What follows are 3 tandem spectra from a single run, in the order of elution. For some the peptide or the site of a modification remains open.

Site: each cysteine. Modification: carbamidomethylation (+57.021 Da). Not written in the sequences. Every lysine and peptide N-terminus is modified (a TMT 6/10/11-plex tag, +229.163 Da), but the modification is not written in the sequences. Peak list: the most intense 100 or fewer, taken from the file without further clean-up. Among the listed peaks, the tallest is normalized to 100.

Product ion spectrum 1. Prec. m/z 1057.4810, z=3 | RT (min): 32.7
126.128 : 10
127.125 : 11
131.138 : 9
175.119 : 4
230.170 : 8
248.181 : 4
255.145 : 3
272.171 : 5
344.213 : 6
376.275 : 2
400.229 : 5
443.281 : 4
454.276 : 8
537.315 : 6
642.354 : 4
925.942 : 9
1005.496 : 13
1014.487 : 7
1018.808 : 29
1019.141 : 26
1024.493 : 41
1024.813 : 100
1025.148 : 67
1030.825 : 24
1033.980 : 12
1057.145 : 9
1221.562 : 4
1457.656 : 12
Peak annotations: y1 +R at 175.12, y2 +P at 272.17, y3 +Q at 400.23, y5 +LE at 642.35, y8 +FSE at 1005.50, y10 +TD at 1221.56, b1 +N at 344.21, b2 +V at 443.28, y2-NH3 at 255.15, b15-H3PO4(2+) at 925.94, b17-H3PO4(2+) at 1033.98, parent-H3PO4(3+) at 1024.49, parent(3+) at 1057.15, whole tag at 230.17, reporter ion at 126.13, reporter ion at 127.13, reporter ion at 131.14
Likeliest peptide: NVES[Phospho]TNSNAYTQRSSTDFSELEQPR at M+1 [20%] / NVESTNSNAYTQRSS[Phospho]TDFSELEQPR at M+1 [20%] / NVESTNS[Phospho]NAYTQRSSTDFSELEQPR at M+1 [15%] / NVESTNSNAYTQRS[Phospho]STDFSELEQPR at M+1 [10%]
Same sequence; the site is what is uncertain.

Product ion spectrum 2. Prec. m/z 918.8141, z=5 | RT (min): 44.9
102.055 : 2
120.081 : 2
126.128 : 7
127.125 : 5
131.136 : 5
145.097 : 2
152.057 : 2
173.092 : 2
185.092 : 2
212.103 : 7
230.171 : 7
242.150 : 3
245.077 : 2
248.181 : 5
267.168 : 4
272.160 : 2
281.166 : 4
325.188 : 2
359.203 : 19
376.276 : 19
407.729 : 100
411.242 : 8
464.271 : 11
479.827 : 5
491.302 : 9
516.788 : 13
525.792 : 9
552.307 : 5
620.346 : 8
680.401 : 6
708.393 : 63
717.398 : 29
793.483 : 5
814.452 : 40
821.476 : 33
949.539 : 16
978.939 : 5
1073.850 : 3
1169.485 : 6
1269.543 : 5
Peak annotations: y1 +K at 376.28, y2 +D at 491.30, y3 +E at 620.35, y4 +P at 717.40, y4(2+) at 359.20, y5 +P at 814.45, y5(2+) at 407.73, y19(2+) at 1169.49, b2 +FS at 464.27, b4 +PF at 708.39, b5 +L at 821.48, b6 +Q at 949.54, a4 at 680.40, a5 at 793.48, internal TA-CO at 145.10, internal TA at 173.09, internal SP at 185.09, internal LQ at 242.15, internal ED at 245.08, immonium E at 102.06, immonium F at 120.08, whole tag at 230.17, reporter ion at 126.13, reporter ion at 127.13, reporter ion at 131.14
Likeliest peptide: FSPFLQTAEDNTQDEVAGAPADHHGPSDEEQGS[Phospho]PPEDK at M+2 [30%] / FSPFLQTAEDN[Deamidated]TQDEVAGAPADHHGPS[Phospho]DEEQGSPPEDK at M+1 [20%] / FSPFLQTAEDNTQDEVAGAPADHHGPS[Phospho]DEEQGSPPEDK at M+2 [20%] / FSPFLQT[Phospho]AEDNTQDEVAGAPADHHGPSDEEQGSPPEDK at M+2 [5%]

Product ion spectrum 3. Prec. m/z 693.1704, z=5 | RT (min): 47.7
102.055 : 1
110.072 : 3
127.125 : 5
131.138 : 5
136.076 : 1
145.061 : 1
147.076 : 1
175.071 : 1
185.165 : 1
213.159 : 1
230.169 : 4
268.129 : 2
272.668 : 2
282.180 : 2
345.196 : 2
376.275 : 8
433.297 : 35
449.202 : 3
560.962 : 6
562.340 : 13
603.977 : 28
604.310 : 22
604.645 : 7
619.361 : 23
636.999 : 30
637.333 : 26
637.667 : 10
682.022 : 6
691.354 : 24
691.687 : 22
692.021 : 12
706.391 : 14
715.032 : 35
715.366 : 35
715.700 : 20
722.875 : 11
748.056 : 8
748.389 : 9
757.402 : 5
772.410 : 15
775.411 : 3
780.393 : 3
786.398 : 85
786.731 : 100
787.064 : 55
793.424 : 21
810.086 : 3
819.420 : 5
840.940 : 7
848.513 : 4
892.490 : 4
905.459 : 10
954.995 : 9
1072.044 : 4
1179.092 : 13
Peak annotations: y1 +K at 376.28, y2 +G at 433.30, y3 +E at 562.34, y4 +G at 619.36, y5 +S at 706.39, y6 +S at 793.42, y7 +V at 892.49, b1 +D at 345.20, b8(2+) at 722.88, b9(2+) +V at 772.41, b10(2+) +H at 840.94, b10(3+) at 560.96, b11(2+) +E at 905.46, b11(3+) at 603.98, b12(2+) +V at 955.00, b12(3+) at 637.00, b13(3+) +Y at 691.35, b14(2+) +A at 1072.04, b14(3+) at 715.03, b15(3+) +V at 748.06, b16(2+) +D at 1179.09, b16(3+) at 786.40, b17(3+) +V at 819.42, y3-H2O(2+) at 272.67, y6-H2O at 775.41, internal SG at 145.06, internal SS-CO at 147.08, internal SS at 175.07, internal VL-CO at 185.17, internal VL at 213.16, internal YAVD at 449.20, immonium E at 102.06, immonium H at 110.07, immonium Y at 136.08, whole tag at 230.17, reporter ion at 127.13, reporter ion at 131.14, b11(3+) M+1 at 604.31, b11(3+) M+2 at 604.65, b12(3+) M+1 at 637.33, b12(3+) M+2 at 637.67, b13(3+) M+1 at 691.69, b13(3+) M+2 at 692.02, b14(3+) M+1 at 715.37, b14(3+) M+2 at 715.70, b15(3+) M+1 at 748.39, b16(3+) M+1 at 786.73, b16(3+) M+2 at 787.06
Likeliest peptide: DHEKAEFEVHEVYAVDVLVSSGEGK at M+1 [99%]
Share of listed intensity explained: 97%
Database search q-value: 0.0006
Residues whose order the peaks leave open: H2-E8

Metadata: Origin (species): Homo sapiens. The study compares two structurally related multi-kinase inhibitors, foretinib and cabozantinib, in lung cancer cells to explain their different anticancer activity. This dataset holds IMAC phosphoproteomics of H1155 cells treated with either drug or DMSO in duplicate, with all six samples combined in one TMT 6-plex pool and split into fractions. Proteins were cut into peptides with trypsin. Acquired on Q Exactive.